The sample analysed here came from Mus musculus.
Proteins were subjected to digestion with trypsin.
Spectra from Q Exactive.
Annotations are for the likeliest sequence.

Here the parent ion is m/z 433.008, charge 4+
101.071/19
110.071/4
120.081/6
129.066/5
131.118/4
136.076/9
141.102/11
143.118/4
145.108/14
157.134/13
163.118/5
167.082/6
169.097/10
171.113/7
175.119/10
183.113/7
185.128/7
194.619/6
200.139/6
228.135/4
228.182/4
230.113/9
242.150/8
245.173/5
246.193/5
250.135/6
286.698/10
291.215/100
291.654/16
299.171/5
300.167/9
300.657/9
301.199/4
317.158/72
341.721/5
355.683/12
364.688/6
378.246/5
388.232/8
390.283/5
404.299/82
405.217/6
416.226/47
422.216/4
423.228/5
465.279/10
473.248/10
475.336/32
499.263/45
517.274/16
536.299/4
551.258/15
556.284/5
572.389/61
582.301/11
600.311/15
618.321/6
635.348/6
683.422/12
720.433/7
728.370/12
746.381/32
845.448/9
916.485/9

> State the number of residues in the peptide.
14 residues in total.

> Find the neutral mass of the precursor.
1728.003 Da, where the mass equals 4 times (m/z − 1.00728).

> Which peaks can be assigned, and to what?
mz,ion
101.071,imm Q
141.102,int. PA-CO
143.118,int. VA-CO
145.108,tag ion
157.134,int. AL-CO
169.097,int. PA
171.113,int. VA
185.128,int. AL
200.139,int. QV-CO
228.135,int. QV
230.113,int. TQ
242.150,int. LQ
286.698,y4++
291.215,y1
299.171,int. QVA
317.158,b2
388.232,a3
404.299,y2
416.226,b3
475.336,y3
499.263,b4-H2O
517.274,b4
572.389,y4
600.311,b5-H2O
618.321,b5
683.422,y5-NH3
728.370,b6-H2O
746.381,b6
845.448,b7
916.485,b8

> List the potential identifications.
[+144.1021]-GDVTTQVALQPALK[+144.1021]
Certainty: very high

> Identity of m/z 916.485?
The annotation at m/z 916.485 is b8, which stands for the first 8 residues (GDVTTQVA), charge 1+.